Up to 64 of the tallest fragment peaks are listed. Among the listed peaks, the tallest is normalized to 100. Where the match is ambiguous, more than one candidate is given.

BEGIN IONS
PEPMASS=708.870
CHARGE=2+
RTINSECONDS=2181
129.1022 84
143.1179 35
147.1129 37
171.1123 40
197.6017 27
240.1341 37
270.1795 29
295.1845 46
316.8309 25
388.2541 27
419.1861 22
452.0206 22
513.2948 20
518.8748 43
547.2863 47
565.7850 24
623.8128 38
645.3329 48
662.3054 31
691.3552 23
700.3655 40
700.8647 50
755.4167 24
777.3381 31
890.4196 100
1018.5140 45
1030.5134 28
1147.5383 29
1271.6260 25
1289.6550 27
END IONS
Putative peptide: GIVEKLDDDREK [0.99]
Mods: none
Elemental formula: C59H101N17O23
Monoisotopic mass: 1415.7256 Da
Share of listed intensity explained: 60%
Cleavages seen: 8 of 11
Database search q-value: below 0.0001
Residues the ladder does not order: G1-I2, D9-E11
Ion assignments:
y1-H2O: 129.1022
a2: 143.1179
y1: 147.1129
b2: 171.1123
b3: 270.1795
y4: 547.2863
y10++: 623.8128
y5: 662.3054
parent-NH3++: 700.3655
parent-NH3++ isotope: 700.8647
b7: 755.4167
y6: 777.3381
y7: 890.4196
y8: 1018.5140
y9: 1147.5383

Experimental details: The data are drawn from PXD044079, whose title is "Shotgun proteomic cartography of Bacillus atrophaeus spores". organism=Bacillus atrophaeus ATCC 9372. Sample conditions: strain: ATCC 9372; material: spores; extract: SDS-PAGE single band, trypsin digest. enzyme=trypsin. Instrument: Q Exactive HF.